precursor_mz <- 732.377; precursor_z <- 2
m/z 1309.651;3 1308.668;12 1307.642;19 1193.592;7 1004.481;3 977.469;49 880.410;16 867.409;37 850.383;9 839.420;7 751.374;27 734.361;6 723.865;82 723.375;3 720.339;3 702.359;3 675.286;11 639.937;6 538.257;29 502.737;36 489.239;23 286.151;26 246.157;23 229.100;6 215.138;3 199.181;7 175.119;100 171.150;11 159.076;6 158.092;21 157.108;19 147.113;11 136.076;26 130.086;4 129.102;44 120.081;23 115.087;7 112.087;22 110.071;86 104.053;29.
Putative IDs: {"RNYTNAFHALTR": "99%"}
PTMs: none | Chemical formula: C64H98N22O18 | Backbone bonds with an ion: 7 of 11 | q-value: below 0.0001 | Observed mass: 1462.739 Da
What each peak is:
y1	175.119
y10	1193.592
y11	1307.642
b6	720.339
b7	867.409
b8	1004.481
b8(2+)	502.737
b9(2+)	538.257
y1-18	157.108
y1-17	158.092
b7-17	850.383
parent-18(2+)	723.375
parent-17(2+)	723.865
int. LT	215.138
H immonium	110.071
R-17 immonium	112.087
F immonium	120.081
Y immonium	136.076

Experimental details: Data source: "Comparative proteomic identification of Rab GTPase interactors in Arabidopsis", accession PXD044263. The sample was taken from Arabidopsis thaliana. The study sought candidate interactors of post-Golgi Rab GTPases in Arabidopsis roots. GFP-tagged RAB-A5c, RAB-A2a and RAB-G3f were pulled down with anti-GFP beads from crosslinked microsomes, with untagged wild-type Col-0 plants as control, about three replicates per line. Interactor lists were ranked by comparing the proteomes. Experimental condition: strain: Col-0; material: roots; treatment: naphthyl acetic acid; dose: 5 µM; time: 3 days after treatment (17 days growth); medium: 0.3x Murashige and Skoog, 1% sucrose, liquid; extract: anti-GFP co-immunoprecipitation of crosslinked microsomes. The enzyme used for digestion was trypsin. Tandem mass spectra were obtained on Q Exactive.